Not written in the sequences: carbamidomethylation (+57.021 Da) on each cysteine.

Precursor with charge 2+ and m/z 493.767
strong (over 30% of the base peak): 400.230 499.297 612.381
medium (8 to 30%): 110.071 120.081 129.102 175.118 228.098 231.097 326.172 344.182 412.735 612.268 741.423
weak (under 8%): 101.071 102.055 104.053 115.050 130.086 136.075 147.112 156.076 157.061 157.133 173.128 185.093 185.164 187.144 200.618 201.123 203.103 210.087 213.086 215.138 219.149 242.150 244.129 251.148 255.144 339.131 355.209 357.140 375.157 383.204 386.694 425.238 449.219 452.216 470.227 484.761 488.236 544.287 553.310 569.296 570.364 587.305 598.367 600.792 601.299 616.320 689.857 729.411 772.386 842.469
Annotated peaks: y1 +R at 175.118 | y4 +PGA at 400.230 | y5 +V at 499.297 | y6 +L at 612.381 | y7 +E at 741.423 | y8 +T at 842.469 | b5 at 488.236 | b6 +V at 587.305 | y4-17 at 383.204 | y8-18(2+) at 412.735 | b3-18 at 228.098 | b4-18 at 357.140 | b5-18 at 470.227 | b6-18 at 569.296 | precursor-18(2+) at 484.761 | internal TE-28 at 203.103 | internal TE-18 at 213.086 | internal TE at 231.097 | internal TEL-18 at 326.172 | internal TEL at 344.182 | immonium E at 102.055
Putative peptide: GSTELVPGAR 0.99
Chemical formula: C41H71N13O15
Calculated monoisotopic mass: 985.5193 Da
Share of listed intensity explained: 62%
Backbone bonds with an ion: 6 of 9
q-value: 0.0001
Source protein: Titin (Ttn, A2ASS6)
Species: Mus musculus
Neutral mass: 985.519 Da

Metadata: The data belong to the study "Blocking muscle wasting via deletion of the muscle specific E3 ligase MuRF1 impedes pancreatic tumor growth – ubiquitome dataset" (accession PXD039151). Source species: Mus musculus. The study asks whether the muscle-specific E3 ubiquitin ligase MuRF1 is required for muscle wasting caused by pancreatic cancer. Wild-type and MuRF1 knockout mice received orthotopic KPC pancreatic tumor cells or saline (sham), and tibialis anterior muscles were collected over tumor progression. This dataset covers the ubiquitinome, measured on pooled muscle samples per group. Recorded for this sample: material: tibialis anterior muscle (pooled); extract: diGly (K-ε-GG) ubiquitin remnant peptide enrichment. Proteins were digested with trypsin. Measured on Orbitrap Fusion Lumos (HCD).